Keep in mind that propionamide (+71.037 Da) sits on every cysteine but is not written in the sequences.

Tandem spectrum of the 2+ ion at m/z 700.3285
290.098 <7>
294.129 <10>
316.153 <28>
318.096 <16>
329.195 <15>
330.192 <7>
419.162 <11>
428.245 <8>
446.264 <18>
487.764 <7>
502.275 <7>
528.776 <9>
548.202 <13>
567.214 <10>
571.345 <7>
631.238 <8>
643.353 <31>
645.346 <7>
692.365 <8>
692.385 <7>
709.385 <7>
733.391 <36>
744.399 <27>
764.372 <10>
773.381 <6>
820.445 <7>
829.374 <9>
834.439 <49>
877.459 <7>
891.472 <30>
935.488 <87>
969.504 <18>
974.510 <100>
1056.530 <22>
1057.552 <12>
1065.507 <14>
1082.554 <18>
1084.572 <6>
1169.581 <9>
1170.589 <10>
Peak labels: 446.264 y4+, 733.391 y6+ +CI, 834.439 y7+ +T, 935.488 y8+ +T, 1082.554 y9+ +F, 1169.581 y10+ +S, 318.096 b3+ +N[+0.9840]DS, 428.245 y4-H2O+, 548.202 b5-H2O+, 290.098 a3+, 1170.589 y10+ iso1
Proposed peptide: N[+0.9840]DSFTTCIELGK
Conf.: 0.95
Alternative assignments: none
Chemical formula: C59H94N14O23S; Theoretical neutral mass: 1398.6337 Da; Matched intensity: 38%; Bonds covered: 6 of 11; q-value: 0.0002; Protein's organism: Homo sapiens; Residues whose order the peaks leave open: N1-D2, C7-I8, E9-K12

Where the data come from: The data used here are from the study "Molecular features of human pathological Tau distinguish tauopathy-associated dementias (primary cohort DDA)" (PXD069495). Sample organism: Homo sapiens. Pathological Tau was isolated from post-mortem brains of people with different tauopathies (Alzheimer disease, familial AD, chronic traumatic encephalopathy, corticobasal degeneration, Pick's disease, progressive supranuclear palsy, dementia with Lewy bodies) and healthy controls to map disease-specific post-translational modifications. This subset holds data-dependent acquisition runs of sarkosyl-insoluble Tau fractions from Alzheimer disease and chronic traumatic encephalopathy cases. Recorded for this sample: material: cerebral cortex; clinical group: Alzheimer disease; extract: sarkosyl-insoluble fraction. Proteolytic enzyme: trypsin. For these measurements the instrument was timsTOF Pro.